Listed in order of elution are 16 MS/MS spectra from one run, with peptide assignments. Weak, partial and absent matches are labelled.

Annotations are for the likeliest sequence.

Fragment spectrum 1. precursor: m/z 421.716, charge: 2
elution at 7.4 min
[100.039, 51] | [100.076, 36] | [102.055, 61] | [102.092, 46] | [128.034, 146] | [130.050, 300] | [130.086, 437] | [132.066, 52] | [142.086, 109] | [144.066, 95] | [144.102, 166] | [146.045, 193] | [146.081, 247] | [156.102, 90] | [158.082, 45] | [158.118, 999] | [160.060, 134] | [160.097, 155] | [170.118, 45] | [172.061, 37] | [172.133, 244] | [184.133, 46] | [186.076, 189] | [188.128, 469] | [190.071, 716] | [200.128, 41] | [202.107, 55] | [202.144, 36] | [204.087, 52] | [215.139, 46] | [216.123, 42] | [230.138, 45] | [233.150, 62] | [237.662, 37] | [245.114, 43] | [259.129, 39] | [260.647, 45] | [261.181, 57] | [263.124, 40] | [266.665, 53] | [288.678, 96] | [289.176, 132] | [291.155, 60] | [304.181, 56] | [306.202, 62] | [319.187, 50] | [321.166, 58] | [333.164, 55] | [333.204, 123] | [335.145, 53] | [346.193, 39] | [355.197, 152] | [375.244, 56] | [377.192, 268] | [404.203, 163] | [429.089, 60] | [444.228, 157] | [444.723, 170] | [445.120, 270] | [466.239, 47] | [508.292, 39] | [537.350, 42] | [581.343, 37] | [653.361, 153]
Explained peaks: nothing assigned
Leading candidate: none found

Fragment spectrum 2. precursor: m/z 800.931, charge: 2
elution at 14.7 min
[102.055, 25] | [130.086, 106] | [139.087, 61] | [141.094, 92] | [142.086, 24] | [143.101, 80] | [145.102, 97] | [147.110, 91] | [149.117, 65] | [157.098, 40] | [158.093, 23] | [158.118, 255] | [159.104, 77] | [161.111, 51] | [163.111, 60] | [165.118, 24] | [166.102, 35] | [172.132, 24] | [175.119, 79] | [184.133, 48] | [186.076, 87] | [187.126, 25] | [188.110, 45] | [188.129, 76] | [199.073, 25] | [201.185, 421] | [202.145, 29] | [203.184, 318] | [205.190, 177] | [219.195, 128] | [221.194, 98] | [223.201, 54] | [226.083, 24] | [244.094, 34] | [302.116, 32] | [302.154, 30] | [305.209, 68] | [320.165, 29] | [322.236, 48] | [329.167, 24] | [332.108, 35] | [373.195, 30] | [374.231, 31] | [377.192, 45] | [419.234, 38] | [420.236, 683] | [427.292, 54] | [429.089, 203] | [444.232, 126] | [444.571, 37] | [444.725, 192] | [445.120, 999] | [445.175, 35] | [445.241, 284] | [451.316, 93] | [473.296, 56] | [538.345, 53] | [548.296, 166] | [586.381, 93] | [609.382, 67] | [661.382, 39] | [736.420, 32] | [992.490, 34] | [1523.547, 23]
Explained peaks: 102.055 E immonium; 305.209 tag ion; 420.236 b1; 451.316 y1; 538.345 y2; 548.296 b2; 609.382 y3; 661.382 b3; 992.490 b6
Leading candidate: [iTRAQ8plex]-DQLSEDASK[iTRAQ8plex]
How sure: 99%
Other possibilities: none
Modified residues: an iTRAQ 8-plex tag on the N-terminus and an iTRAQ 8-plex tag on K9; Calculated monoisotopic mass: 1599.8565 Da; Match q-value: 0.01

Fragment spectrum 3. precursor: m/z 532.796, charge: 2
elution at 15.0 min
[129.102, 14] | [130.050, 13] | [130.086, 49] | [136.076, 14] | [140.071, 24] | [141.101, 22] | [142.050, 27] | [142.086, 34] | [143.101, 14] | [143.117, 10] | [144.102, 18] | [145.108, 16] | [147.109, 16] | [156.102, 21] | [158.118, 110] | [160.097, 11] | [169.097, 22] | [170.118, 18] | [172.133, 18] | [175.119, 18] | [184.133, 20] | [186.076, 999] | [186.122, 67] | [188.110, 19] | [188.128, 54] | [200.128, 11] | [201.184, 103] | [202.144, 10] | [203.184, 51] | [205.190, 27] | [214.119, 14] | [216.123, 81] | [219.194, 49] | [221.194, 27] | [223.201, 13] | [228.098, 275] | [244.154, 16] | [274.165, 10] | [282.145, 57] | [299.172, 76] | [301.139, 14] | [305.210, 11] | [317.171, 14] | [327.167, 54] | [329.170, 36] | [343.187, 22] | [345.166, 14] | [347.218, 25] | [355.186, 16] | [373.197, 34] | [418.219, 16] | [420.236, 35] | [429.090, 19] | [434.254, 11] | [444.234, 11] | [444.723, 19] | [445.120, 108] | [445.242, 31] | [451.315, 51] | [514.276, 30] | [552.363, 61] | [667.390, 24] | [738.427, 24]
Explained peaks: 228.098 b2; 299.172 a3; 305.210 tag ion; 327.167 b3; 451.315 y1; 552.363 y2; 667.390 y3; 738.427 y4
Leading candidate: [Acetyl]-ANVADTK[iTRAQ8plex]
How sure: 99%
Other possibilities: none
Modified residues: acetylation on the N-terminus and an iTRAQ 8-plex tag on K7; Calculated monoisotopic mass: 1063.5816 Da; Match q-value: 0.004

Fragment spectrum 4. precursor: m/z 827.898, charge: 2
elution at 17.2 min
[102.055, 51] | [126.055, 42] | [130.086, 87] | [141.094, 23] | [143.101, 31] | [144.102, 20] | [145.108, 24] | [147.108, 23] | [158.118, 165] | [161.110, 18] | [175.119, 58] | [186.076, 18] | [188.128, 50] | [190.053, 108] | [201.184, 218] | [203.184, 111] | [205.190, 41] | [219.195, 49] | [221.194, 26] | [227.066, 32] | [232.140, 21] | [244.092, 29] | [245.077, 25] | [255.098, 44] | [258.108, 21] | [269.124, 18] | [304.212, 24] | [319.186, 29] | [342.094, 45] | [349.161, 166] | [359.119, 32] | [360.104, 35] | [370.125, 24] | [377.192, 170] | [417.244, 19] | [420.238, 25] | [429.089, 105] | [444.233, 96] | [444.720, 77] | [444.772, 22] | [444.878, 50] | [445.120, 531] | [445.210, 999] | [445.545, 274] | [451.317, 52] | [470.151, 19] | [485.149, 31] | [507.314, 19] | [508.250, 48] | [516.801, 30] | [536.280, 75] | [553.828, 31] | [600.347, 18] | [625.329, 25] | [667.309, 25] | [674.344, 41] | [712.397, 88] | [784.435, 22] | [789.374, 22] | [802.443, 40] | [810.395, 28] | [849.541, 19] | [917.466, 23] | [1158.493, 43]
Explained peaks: 102.055 E immonium; 190.053 b1; 255.098 b2-CH4SO; 370.125 b3-CH4SO; 451.317 y1; 485.149 b4-CH4SO; 553.828 y6++; 849.541 y4
Leading candidate: [Acetyl]-M[Oxidation]EDDQELERK[iTRAQ8plex]
How sure: 85%
Other possibilities: [iTRAQ8plex]-DAHRESM[Oxidation]EGFR - 5%
Different peptides fit this precursor.
Modified residues: acetylation on the N-terminus, oxidation on M1 and an iTRAQ 8-plex tag on K10; Calculated monoisotopic mass: 1653.7823 Da; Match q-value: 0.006

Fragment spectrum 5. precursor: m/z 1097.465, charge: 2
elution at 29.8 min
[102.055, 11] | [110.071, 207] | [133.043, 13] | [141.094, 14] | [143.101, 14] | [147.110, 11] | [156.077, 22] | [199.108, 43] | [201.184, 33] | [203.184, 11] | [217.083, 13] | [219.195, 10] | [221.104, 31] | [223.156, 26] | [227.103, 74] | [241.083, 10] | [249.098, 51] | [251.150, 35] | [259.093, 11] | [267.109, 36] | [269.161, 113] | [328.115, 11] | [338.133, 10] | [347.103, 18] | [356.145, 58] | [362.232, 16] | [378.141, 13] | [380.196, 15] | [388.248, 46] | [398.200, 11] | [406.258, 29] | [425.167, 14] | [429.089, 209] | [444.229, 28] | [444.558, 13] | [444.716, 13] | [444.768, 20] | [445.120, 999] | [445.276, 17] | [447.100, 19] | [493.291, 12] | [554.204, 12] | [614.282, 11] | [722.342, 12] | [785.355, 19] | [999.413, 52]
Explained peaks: 102.055 E immonium; 110.071 H immonium; 133.043 C(cam) immonium; 251.150 y2-H2O; 269.161 y2; 380.196 y3-H2O; 398.200 y3; 406.258 b1; 493.291 b2; 614.282 y5; 999.413 b6
Leading candidate: [iTRAQ8plex]-TSC[Carbamidomethyl]C[Carbamidomethyl]ADPEPEESEEHL
How sure: 90%
Other possibilities: none
Modified residues: an iTRAQ 8-plex tag on the N-terminus, carbamidomethylation on C3 and carbamidomethylation on C4; Calculated monoisotopic mass: 2192.9145 Da; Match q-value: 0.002

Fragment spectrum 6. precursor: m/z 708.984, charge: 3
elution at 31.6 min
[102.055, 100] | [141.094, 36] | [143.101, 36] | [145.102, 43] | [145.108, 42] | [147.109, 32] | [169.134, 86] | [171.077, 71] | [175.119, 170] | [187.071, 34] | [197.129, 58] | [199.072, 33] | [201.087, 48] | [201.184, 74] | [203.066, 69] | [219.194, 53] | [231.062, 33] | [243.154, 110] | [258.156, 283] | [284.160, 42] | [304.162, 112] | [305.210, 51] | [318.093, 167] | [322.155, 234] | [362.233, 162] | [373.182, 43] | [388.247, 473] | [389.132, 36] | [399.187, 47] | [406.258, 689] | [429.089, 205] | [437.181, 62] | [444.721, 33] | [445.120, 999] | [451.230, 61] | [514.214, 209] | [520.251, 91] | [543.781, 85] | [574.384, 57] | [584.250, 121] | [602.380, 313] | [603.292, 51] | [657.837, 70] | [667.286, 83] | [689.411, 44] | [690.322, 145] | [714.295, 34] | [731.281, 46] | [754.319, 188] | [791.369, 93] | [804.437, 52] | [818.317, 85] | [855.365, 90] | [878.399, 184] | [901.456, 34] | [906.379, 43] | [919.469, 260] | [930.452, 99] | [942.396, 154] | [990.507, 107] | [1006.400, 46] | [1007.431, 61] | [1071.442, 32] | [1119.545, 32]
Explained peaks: 102.055 E immonium; 175.119 y1; 258.156 y2-CH4SO; 284.160 int PVS; 305.210 tag ion; 318.093 int SDD; 322.155 y2; 373.182 y3-CH4SO; 389.132 int SDDA; 399.187 int PVSD; 406.258 b1; 437.181 y3; 514.214 int PVSDD; 520.251 y4-CH4SO; 574.384 a3; 584.250 y4; 602.380 b3; 667.286 y5-CH4SO; 689.411 b4; 731.281 y5; 754.319 y6-CH4SO; 804.437 b5; 818.317 y6; 855.365 y7-CH4SO; 901.456 b6-H2O; 919.469 b6; 942.396 y8-CH4SO; 990.507 b7; 1006.400 y8; 1071.442 y9-CH4SO; 1119.545 b8
Leading candidate: [iTRAQ8plex]-TPVSDDAESTSM[Oxidation]FDM[Oxidation]R
How sure: 99%
Other possibilities: none
Modified residues: an iTRAQ 8-plex tag on the N-terminus, oxidation on M12 and oxidation on M15; Calculated monoisotopic mass: 2123.9294 Da; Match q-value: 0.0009

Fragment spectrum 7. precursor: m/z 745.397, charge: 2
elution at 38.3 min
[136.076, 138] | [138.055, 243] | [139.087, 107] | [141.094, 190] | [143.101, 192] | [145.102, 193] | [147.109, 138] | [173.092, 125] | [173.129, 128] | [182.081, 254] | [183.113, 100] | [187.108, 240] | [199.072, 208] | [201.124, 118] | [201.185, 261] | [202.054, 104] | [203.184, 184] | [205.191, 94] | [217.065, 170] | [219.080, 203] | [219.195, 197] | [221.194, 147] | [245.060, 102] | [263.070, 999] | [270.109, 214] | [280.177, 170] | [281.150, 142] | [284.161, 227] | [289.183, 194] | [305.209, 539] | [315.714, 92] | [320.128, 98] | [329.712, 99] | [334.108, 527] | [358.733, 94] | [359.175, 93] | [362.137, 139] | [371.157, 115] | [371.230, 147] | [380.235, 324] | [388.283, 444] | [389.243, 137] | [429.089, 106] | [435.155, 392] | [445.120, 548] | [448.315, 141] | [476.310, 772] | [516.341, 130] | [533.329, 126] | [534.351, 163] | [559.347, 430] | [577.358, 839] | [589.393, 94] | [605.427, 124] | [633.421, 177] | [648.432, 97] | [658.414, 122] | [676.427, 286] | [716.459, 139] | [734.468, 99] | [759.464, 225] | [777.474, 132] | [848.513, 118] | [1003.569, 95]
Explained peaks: nothing assigned
Leading candidate: unknown

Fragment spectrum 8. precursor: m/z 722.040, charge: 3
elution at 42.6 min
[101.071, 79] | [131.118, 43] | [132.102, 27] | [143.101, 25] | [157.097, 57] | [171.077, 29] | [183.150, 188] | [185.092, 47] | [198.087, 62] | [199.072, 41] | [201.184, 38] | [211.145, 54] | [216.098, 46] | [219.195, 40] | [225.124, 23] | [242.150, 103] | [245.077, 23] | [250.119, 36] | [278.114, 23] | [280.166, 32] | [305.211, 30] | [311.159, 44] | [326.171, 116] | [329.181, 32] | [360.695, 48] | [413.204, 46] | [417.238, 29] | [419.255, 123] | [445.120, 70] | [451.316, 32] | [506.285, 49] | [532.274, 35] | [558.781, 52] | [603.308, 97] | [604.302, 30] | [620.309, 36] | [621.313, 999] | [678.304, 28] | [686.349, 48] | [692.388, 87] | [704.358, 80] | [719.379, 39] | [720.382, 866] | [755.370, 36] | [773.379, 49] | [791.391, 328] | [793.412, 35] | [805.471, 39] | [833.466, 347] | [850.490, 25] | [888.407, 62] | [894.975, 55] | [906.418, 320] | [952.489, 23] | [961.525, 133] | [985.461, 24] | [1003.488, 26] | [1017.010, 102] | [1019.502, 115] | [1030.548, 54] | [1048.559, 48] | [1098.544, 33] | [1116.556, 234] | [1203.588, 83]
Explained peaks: 101.071 Q immonium; 132.102 y1; 157.097 int SP-CO; 183.150 int PL-CO; 185.092 int SP; 198.087 int QS-H2O; 211.145 int PL; 216.098 int QS; 242.150 int LQ; 245.077 int DE; 305.211 tag ion; 326.171 int PLD; 329.181 int LQS; 413.204 int SPLD; 419.255 b1; 506.285 b2; 532.274 y4; 558.781 y10++; 603.308 y5; 604.302 y5 isotope; 621.313 b3; 686.349 y6-H2O; 692.388 a4; 704.358 y6; 720.382 b4; 773.379 y7-H2O; 791.391 y7; 805.471 a5; 833.466 b5; 888.407 y8-H2O; 894.975 b14++; 906.418 y8; 952.489 b15++; 961.525 b6; 1017.010 b16++; 1019.502 y9; 1030.548 b7-H2O; 1048.559 b7; 1098.544 y10-H2O; 1116.556 y10; 1203.588 y11
Leading candidate: [iTRAQ8plex]-NSDVLQSPLDSTARDEL
How sure: 99%
Other possibilities: none
Modified residues: an iTRAQ 8-plex tag on the N-terminus; Calculated monoisotopic mass: 2163.0962 Da; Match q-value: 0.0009

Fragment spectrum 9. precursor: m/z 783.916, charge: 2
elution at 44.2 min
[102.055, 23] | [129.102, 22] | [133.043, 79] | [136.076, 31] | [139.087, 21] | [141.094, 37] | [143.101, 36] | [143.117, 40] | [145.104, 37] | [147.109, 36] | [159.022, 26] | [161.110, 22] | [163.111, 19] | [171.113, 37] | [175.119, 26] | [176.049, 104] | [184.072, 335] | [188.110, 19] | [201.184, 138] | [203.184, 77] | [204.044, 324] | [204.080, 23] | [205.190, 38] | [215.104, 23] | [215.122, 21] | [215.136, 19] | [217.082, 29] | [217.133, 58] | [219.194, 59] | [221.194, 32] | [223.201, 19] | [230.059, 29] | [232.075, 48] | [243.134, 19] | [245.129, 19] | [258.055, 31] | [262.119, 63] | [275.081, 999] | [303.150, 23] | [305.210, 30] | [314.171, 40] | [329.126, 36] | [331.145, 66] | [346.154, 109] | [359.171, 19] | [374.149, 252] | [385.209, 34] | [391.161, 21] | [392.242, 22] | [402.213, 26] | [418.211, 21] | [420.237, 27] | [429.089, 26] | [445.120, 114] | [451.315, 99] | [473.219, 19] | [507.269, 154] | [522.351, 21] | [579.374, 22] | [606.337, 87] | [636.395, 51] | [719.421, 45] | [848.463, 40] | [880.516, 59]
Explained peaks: nothing assigned
Leading candidate: unidentified

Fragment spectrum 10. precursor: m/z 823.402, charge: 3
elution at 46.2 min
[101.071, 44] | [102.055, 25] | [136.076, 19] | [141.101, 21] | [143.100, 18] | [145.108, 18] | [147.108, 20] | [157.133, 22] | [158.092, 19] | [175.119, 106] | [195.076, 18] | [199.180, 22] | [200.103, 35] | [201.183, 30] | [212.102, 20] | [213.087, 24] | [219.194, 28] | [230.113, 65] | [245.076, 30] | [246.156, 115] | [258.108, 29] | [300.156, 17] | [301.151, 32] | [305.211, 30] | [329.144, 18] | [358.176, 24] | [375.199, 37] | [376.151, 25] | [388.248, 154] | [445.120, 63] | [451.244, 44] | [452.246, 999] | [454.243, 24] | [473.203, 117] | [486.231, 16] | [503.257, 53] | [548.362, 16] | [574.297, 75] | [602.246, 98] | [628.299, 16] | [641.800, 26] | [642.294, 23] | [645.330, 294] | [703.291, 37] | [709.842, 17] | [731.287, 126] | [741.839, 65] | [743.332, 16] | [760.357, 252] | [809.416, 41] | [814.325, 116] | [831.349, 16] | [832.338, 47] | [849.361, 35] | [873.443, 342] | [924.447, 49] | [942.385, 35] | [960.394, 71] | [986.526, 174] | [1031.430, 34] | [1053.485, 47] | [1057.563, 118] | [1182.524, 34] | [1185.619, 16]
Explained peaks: 101.071 Q immonium; 102.055 E immonium; 136.076 Y immonium; 158.092 y1-NH3; 175.119 y1; 200.103 int QA; 212.102 int TQ-H2O; 230.113 int TQ; 245.076 int DE; 246.156 y2; 258.108 int QE; 300.156 int IDA; 301.151 int TQA; 305.211 tag ion; 329.144 int AQE; 358.176 int PPY; 375.199 y3; 376.151 int PYD; 452.246 b1; 473.203 int PPYD; 486.231 y4-NH3; 503.257 y4; 574.297 y5; 602.246 int PPYDE; 628.299 y6-NH3; 645.330 y6; 731.287 int PPYDEE; 743.332 y7-NH3; 760.357 y7; 809.416 b4; 873.443 y8; 924.447 b5; 986.526 y9; 1053.485 b6; 1057.563 y10; 1182.524 b7; 1185.619 y11
Leading candidate: [iTRAQ8plex]-M[Oxidation]PPYDEETQAIIDAAQEAR
How sure: 99%
Other possibilities: none
Modified residues: an iTRAQ 8-plex tag on the N-terminus and oxidation on M1; Calculated monoisotopic mass: 2467.1844 Da; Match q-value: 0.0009

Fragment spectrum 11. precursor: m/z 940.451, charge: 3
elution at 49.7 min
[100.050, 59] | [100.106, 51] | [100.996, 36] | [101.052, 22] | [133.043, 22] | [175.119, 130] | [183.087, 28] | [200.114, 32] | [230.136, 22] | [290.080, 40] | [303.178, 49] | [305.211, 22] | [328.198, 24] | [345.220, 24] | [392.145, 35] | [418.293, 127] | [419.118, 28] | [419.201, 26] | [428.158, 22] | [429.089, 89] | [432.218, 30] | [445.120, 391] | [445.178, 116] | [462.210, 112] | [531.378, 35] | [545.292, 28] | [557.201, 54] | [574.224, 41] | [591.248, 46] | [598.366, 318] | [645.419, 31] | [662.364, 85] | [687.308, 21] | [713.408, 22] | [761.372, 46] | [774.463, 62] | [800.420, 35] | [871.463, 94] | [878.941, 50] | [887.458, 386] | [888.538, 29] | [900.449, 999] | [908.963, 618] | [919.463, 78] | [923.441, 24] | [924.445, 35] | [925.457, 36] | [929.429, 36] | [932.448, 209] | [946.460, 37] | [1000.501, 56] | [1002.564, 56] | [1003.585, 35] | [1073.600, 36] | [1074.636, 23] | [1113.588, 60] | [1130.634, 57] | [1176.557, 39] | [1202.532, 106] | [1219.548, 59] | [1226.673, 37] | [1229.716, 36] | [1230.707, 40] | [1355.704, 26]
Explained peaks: 133.043 C(cam) immonium; 175.119 y1; 303.178 y2; 305.211 tag ion; 418.293 b1; 432.218 y3; 531.378 b2; 545.292 y4; 645.419 b3; 761.372 y6; 774.463 b4; 924.445 y7; 925.457 y7 isotope; 1002.564 b6; 1073.600 b7; 1113.588 b8-NH3; 1130.634 b8; 1229.716 b9; 1230.707 b9 isotope
Leading candidate: [iTRAQ8plex]-ILNEIDAGVC[Carbamidomethyl]EEM[Oxidation]TYSEIEQR
How sure: 90%
Other possibilities: none
Modified residues: an iTRAQ 8-plex tag on the N-terminus, carbamidomethylation on C10 and oxidation on M13; Calculated monoisotopic mass: 2818.3308 Da; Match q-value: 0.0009

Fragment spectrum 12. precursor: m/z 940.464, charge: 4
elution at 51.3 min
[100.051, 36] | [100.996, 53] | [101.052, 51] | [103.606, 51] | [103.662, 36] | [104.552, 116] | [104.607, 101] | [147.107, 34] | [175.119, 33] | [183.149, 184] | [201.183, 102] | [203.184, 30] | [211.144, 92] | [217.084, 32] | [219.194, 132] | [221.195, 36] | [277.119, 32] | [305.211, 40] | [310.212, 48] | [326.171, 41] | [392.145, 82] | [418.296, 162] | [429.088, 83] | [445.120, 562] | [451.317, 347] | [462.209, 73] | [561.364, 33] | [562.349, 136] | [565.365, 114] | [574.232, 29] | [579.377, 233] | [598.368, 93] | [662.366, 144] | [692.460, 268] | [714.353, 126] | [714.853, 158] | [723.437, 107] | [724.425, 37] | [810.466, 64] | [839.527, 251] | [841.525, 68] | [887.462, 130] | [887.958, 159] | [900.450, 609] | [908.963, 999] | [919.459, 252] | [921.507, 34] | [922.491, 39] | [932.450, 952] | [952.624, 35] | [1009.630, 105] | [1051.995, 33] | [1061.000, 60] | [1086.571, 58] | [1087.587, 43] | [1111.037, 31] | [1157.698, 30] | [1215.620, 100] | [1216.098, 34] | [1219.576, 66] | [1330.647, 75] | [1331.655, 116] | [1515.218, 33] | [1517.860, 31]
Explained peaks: 305.211 tag ion; 310.212 int PIV; 326.171 int DPI; 392.145 int FED; 418.296 b1; 451.317 y1; 561.364 y2-H2O; 562.349 y2-NH3; 565.365 b2; 579.377 y2; 692.460 y3; 723.437 b4; 810.466 b5; 839.527 y4; 1009.630 y6; 1051.995 y16-NH3++; 1086.571 b7; 1087.587 b7 isotope; 1215.620 b8; 1330.647 b9; 1331.655 b9 isotope
Leading candidate: [iTRAQ8plex]-LFSASEFEDPIVGEDTEC[Carbamidomethyl]ANSM[Oxidation]GLFLQK[iTRAQ8plex]
How sure: 90%
Other possibilities: none
Modified residues: an iTRAQ 8-plex tag on the N-terminus, carbamidomethylation on C18, oxidation on M22 and an iTRAQ 8-plex tag on K28; Calculated monoisotopic mass: 3757.8317 Da; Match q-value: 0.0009

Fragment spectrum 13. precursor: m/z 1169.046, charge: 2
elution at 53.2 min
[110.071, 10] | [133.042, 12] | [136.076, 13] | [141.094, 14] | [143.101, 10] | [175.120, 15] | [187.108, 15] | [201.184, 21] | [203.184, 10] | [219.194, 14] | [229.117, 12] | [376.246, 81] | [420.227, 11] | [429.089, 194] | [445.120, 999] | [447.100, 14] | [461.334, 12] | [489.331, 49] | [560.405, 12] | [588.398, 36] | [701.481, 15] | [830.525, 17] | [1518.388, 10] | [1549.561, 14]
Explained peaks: nothing assigned
Leading candidate: unassigned

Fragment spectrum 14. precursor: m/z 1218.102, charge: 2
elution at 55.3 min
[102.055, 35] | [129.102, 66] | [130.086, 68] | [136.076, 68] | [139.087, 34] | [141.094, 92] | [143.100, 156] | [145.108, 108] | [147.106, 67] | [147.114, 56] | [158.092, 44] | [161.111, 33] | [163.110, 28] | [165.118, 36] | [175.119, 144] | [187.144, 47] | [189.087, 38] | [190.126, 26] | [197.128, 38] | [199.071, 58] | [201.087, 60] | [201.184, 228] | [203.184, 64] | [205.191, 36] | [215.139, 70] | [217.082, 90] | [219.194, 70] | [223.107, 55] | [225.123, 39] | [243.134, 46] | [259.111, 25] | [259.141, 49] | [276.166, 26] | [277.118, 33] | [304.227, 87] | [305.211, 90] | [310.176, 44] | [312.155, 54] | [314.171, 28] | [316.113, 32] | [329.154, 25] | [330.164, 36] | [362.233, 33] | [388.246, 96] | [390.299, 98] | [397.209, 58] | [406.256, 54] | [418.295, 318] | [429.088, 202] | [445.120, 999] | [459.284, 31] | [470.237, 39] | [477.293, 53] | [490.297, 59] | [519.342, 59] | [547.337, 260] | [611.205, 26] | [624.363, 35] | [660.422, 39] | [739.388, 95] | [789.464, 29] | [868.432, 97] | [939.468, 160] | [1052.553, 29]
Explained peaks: nothing assigned
Leading candidate: no peptide assigned

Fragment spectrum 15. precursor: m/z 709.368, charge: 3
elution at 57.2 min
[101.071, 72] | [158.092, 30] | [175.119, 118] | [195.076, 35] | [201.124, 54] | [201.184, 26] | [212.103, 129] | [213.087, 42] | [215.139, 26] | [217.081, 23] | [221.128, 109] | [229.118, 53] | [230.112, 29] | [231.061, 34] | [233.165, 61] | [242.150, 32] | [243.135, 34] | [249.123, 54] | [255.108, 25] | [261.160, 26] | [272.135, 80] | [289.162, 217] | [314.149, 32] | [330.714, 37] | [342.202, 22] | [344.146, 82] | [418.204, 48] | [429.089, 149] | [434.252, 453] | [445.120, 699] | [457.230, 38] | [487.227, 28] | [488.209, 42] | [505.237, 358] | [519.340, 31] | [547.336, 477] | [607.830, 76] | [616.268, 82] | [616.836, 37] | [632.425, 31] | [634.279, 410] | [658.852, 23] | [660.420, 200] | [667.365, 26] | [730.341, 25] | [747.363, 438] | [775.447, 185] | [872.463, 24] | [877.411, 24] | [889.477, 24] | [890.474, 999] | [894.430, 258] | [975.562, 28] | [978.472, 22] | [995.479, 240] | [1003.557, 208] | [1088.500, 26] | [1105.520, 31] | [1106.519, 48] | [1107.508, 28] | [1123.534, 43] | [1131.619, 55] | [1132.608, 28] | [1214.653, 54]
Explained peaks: 101.071 Q immonium; 158.092 y1-NH3; 175.119 y1; 201.124 int LD-CO; 212.103 int QT-H2O; 215.139 int LE-CO; 217.081 int ES; 221.128 int TF-CO; 229.118 int LD; 230.112 int QT; 231.061 int DD; 233.165 int FL-CO; 242.150 int LQ; 243.135 int LE; 249.123 int TF; 261.160 int FL; 272.135 y2-NH3; 289.162 y2; 342.202 int LLD; 344.146 int LDD; 418.204 y3; 434.252 b1; 457.230 int LLDD; 487.227 y4-H2O; 488.209 y4-NH3; 505.237 y4; 519.340 a2; 547.336 b2; 616.268 y5-H2O; 632.425 a3; 634.279 y5; 660.420 b3; 730.341 y6-NH3; 747.363 y6; 775.447 b4; 872.463 b5-H2O; 877.411 y7-NH3; 890.474 b5; 894.430 y7; 975.562 a6; 995.479 y8; 1003.557 b6; 1105.520 y9-H2O; 1106.519 y9-NH3; 1107.508 y9-NH3 isotope; 1123.534 y9; 1131.619 b7; 1132.608 b7 isotope; 1214.653 b8-H2O
Leading candidate: [iTRAQ8plex]-ELLDDLQTFLESENR
How sure: 99%
Other possibilities: none
Modified residues: an iTRAQ 8-plex tag on the N-terminus; Calculated monoisotopic mass: 2125.0846 Da; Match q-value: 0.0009

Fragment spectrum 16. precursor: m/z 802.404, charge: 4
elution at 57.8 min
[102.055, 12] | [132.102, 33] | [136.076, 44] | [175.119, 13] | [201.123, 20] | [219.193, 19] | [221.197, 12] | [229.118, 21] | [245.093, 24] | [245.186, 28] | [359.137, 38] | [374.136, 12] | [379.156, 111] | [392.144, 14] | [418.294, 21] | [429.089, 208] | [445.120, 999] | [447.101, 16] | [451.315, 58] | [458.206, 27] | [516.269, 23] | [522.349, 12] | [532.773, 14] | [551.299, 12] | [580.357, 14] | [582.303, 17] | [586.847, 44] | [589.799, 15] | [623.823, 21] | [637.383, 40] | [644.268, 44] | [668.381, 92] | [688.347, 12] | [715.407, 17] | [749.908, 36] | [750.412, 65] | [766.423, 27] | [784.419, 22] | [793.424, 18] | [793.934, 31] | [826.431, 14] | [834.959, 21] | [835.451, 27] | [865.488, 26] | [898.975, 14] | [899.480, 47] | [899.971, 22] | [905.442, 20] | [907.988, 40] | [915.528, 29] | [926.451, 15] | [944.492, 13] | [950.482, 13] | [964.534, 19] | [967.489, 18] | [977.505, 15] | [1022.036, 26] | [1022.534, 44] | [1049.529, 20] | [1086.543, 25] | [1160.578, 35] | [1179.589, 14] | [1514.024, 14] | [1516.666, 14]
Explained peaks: 102.055 E immonium; 132.102 y1; 136.076 Y immonium; 245.186 y2; 418.294 b1; 586.847 b7++; 668.381 b8++; 749.908 b9++; 750.412 b9++ isotope; 784.419 b10-H2O++; 793.424 b10++; 793.934 b10++ isotope; 834.959 b11-H2O++; 835.451 b11-NH3++; 898.975 b12-H2O++; 899.480 b12-NH3++; 899.971 b12-NH3++ isotope; 907.988 b12++; 964.534 b13++; 1022.036 b14++; 1022.534 b14++ isotope; 1086.543 b15++
Leading candidate: [iTRAQ8plex]-ILRDIEQYYSTQIDEM[Oxidation]PM[Oxidation]NVADLI
How sure: 90%
Other possibilities: none
Modified residues: an iTRAQ 8-plex tag on the N-terminus, oxidation on M16 and oxidation on M18; Calculated monoisotopic mass: 3205.5830 Da; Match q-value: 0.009

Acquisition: The sample under study is from Rattus rattus. Rat INS-1E insulinoma cells were treated with palmitate or thapsigargin over a time course (0, 4, 16, 24 h) in biological duplicate, each set labelled with iTRAQ 8-plex. The study maps the beta-cell proteome response to lipotoxicity and ER stress. Conditions of this sample: material: INS-1E insulinoma cells; strain: INS-1E. Protease used: trypsin. The instrument was LTQ Orbitrap Velos, and the fragmentation method was HCD.